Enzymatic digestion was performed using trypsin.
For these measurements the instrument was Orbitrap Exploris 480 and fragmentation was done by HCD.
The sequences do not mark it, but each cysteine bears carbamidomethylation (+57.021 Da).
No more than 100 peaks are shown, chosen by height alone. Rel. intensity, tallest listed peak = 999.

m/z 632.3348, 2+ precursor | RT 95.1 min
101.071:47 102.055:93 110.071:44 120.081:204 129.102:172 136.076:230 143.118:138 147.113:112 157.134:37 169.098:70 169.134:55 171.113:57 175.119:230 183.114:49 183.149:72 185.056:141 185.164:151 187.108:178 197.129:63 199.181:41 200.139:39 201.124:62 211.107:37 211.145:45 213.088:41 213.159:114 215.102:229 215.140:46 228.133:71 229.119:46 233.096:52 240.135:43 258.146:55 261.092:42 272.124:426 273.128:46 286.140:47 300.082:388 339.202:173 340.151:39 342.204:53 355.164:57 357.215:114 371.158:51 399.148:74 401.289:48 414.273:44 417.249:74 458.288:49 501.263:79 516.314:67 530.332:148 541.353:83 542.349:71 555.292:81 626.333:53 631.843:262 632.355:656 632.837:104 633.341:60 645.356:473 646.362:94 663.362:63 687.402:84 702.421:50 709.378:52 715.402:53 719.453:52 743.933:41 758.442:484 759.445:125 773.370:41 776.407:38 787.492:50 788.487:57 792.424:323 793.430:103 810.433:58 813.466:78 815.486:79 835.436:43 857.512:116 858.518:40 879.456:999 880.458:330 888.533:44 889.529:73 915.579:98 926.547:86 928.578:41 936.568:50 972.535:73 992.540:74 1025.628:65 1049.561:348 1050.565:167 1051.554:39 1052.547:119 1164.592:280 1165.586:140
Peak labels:
y1 +R: 175.12
y3 +LE: 417.25
y4 +I: 530.33
y5 +D: 645.36
y6 +F: 792.42
y7 +S: 879.46
y8 +L: 992.54
y9 +G: 1049.56
y10 +D: 1164.59
b2 +VD: 215.10
b3 +G: 272.12
a2: 187.11
internal-GLS-H2O: 240.14
internal-GLS: 258.15
internal-DGL: 286.14
internal-DIL: 342.20
E immonium: 102.06
F immonium: 120.08
b3 isotope: 273.13
y5 isotope: 646.36
y6 isotope: 793.43
y7 isotope: 880.46
y9 isotope: 1050.57
y10 isotope: 1165.59
Top hit: VDGLSFDILER (0.99)
Modifications: none; Formula: C56H90N14O19; Calculated monoisotopic mass: 1262.6507 Da; Bonds covered: 9 of 10; Order taken from the database: L9-E10